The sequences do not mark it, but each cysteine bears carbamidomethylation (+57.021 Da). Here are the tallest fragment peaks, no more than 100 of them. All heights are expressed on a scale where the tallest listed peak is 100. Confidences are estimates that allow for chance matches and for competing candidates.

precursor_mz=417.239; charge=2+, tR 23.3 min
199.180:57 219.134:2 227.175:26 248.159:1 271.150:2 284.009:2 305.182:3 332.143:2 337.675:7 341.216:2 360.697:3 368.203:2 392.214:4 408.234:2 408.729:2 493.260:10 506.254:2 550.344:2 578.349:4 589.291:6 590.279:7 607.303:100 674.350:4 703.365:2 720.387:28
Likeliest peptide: LLNTSGTK (secure)
Modified residues: none
Molecular formula: C35H64N10O13
Monoisotopic mass: 832.4654 Da
Intensity explained: 90%
Backbone bonds with an ion: 6 of 7
Protein match: Protein VAC14 homolog (VAC14, Q08AM6)
Neutral mass: 832.463 Da
Marked peaks:
- 199.180: a2+
- 227.175: b2+
- 248.159: y2+
- 305.182: y3+
- 341.216: b3+
- 360.697: y7++
- 392.214: y4+
- 408.234: parent-H2O++
- 408.729: parent-NH3++
- 493.260: y5+
- 589.291: y6-H2O+
- 590.279: y6-NH3+
- 607.303: y6+
- 703.365: y7-NH3+
- 720.387: y7+

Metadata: The origin of the sample is Homo sapiens. Spectra were acquired by HCD fragmentation.